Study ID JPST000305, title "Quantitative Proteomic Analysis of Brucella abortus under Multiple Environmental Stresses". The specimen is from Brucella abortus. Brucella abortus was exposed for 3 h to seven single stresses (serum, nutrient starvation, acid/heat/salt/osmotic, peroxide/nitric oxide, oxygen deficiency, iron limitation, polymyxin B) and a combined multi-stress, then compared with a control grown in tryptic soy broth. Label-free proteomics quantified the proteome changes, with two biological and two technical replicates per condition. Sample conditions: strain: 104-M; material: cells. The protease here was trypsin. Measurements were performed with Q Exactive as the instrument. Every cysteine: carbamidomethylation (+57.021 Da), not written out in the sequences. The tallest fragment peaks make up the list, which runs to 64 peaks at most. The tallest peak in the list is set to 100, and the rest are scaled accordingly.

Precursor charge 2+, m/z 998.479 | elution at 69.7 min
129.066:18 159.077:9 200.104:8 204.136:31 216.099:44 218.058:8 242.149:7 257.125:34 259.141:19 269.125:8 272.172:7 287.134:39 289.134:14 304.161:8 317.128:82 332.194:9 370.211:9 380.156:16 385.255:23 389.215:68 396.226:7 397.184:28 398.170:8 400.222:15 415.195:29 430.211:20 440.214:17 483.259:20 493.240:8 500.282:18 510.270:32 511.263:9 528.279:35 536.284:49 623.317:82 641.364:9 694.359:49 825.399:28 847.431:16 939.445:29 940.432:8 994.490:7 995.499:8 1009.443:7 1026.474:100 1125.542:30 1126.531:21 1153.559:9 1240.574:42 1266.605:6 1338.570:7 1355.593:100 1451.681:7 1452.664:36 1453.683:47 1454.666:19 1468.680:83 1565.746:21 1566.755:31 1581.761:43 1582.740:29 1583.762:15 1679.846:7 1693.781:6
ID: SAGAQLLDDVSNMASFGQGK [almost certain]
Formula: C83H134N24O31S
Source protein: Lipoprotein (BruAb2_0198, Q579P2)
Position in protein: 33-52
Stretches of unproven order: S1-A2, G19-K20
Interpreted peaks:
129.066 18 internal AG
159.077 9 b(2)
200.104 8 internal AQ
204.136 31 y(2)
216.099 44 b(3)
218.058 8 ?
242.149 7 internal QL
257.125 34 internal GAQ
259.141 19 a(4)
269.125 8 b(4)-H2O
272.172 7 ?
287.134 39 b(4)
289.134 14 ?
304.161 8 ?
317.128 82 internal NMA
332.194 9 y(3)
370.211 9 internal GAQL
380.156 16 ?
385.255 23 ?
389.215 68 y(4)
396.226 7 ?
397.184 28 b(5)-H2O
398.170 8 b(5)-NH3
400.222 15 ?
415.195 29 b(5)
430.211 20 ?
440.214 17 ?
483.259 20 ?
493.240 8 ?
500.282 18 a(6)
510.270 32 b(6)-H2O
511.263 9 ?
528.279 35 b(6)
536.284 49 y(5)
623.317 82 y(6)
641.364 9 b(7)
694.359 49 y(7)
825.399 28 y(8)
847.431 16 ?
939.445 29 y(9)
940.432 8 ?
994.490 7 ?
995.499 8 ?
1009.443 7 y(10)-NH3
1026.474 100 y(10)
1125.542 30 y(11)
1126.531 21 ?
1153.559 9 b(12)-H2O
1240.574 42 y(12)
1266.605 6 ?
1338.570 7 y(13)-NH3
1355.593 100 y(13)
1451.681 7 ?
1452.664 36 ?
1453.683 47 ?
1454.666 19 ?
1468.680 83 y(14)
1565.746 21 ?
1566.755 31 ?
1581.761 43 y(15)
1582.740 29 ?
1583.762 15 ?
1679.846 7 ?
1693.781 6 ?